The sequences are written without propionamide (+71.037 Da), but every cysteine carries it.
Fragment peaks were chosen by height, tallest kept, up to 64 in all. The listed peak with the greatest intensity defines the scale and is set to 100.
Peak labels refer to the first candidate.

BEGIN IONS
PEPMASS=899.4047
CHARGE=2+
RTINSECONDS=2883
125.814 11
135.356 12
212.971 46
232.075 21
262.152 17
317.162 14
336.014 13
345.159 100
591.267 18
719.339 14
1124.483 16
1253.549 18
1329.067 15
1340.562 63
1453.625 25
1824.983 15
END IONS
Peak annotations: y2 262.15 | y5 591.27 | y6 719.34 | y10 1124.48 | y11 1253.55 | y12 1340.56 | b2 232.08 | b3 345.16 | a3 317.16
Proposed sequence: CGLLSENGSFQAEESR, 0.99
PTMs: only the fixed ones | Calculated monoisotopic mass: 1796.7999 Da | Share of listed intensity explained: 67% | Backbone bonds with an ion: 8 of 15 | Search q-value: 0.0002 | Protein's organism: Bos taurus | Measured neutral mass: 1796.795 Da | Termini: one end was not made by the enzyme | Residues whose order the peaks leave open: C1-G2, N7-F10, A12-E14, S15-R16

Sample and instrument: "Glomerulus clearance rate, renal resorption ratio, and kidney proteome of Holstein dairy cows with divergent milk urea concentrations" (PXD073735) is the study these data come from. The sample was prepared from Bos taurus. Sample conditions: strain: German Holstein; material: kidney cortex and medulla; medium: total mixed ration, 15% crude protein. Digestion: trypsin. Acquired on Q Exactive HF.